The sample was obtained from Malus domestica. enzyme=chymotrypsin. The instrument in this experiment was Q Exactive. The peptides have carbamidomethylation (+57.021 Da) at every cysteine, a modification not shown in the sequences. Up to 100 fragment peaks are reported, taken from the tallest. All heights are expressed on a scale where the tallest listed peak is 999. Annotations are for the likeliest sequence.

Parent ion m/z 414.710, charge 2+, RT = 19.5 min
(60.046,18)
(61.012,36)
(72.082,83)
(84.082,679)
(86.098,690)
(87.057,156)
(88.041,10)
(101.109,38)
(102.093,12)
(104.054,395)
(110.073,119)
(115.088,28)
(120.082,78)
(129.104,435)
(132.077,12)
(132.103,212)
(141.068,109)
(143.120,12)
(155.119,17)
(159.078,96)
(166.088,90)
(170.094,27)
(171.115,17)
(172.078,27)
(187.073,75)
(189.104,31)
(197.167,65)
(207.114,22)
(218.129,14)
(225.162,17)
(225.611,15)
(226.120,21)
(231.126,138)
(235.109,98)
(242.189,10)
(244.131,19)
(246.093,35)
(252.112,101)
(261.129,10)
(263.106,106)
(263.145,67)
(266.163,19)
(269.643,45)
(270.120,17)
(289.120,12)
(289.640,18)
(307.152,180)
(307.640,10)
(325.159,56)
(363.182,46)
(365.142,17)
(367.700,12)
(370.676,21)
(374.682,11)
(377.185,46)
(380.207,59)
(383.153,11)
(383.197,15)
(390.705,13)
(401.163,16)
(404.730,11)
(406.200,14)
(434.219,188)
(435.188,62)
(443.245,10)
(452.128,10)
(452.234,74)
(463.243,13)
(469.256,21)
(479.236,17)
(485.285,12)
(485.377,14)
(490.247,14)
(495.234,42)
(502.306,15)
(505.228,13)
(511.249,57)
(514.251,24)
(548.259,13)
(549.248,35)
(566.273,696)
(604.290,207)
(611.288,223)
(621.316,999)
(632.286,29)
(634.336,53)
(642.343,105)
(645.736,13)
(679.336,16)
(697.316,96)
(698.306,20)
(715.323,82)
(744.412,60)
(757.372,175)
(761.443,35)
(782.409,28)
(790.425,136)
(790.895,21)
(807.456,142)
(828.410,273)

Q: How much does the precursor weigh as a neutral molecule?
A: 827.405 Da; that is (m/z − 1.00728) times 2.

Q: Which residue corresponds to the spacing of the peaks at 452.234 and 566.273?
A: Here the gap is 114.039, a match for asparagine (N) with its residue mass of 114.043.

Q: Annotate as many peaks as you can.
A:
132.10,y1 +L
263.15,y2 +M
377.19,y3 +N
514.25,y4 +H
642.34,y5 +K
757.37,y6 +D
187.07,b2 +AD
452.23,b4 +KH
566.27,b5 +N
697.32,b6 +M
370.68,y6-NH3++
434.22,b4-H2O
548.26,b5-H2O
549.25,b5-NH3
159.08,a2
406.20,parent-NH3++
828.41,parent
380.21,int(KHN)
383.15,int(HNM)
495.23,int(DKHN)
511.25,int(KHNM)
84.08,immonium K-NH3
86.10,immonium L/I
87.06,immonium N
88.04,immonium D
101.11,immonium K
104.05,immonium M
110.07,immonium H

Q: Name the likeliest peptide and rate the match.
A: ADKHNML, probability 0.99

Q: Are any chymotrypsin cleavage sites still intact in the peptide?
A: No missed cleavages.